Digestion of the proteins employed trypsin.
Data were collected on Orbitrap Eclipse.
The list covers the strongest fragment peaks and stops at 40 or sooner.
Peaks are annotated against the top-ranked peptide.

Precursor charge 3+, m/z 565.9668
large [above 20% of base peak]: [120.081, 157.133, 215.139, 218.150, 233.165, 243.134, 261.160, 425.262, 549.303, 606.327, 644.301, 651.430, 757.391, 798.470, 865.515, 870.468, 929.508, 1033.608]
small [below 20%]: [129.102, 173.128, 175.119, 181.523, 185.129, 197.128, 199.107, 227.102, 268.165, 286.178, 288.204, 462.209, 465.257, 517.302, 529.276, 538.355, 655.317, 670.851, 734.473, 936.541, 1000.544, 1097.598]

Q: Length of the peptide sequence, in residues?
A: Length: 14 residues.

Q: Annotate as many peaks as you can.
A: 175.119 is y1, 288.204 is y2, 425.262 is y3, 651.430 is y5, 798.470 is y6, 929.508 is y7, 465.257 is y7^2, 1000.544 is y8, 1097.598 is y9, 549.303 is y9^2, 606.327 is y10^2, 670.851 is y11^2, 243.134 is b2, 734.473 is y6-64, 865.515 is y7-64, 936.541 is y8-64, 517.302 is y9-64^2, 215.139 is a2

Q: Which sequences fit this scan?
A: ELLENPAMM[+15.9949]LLHLR (prob. 98%)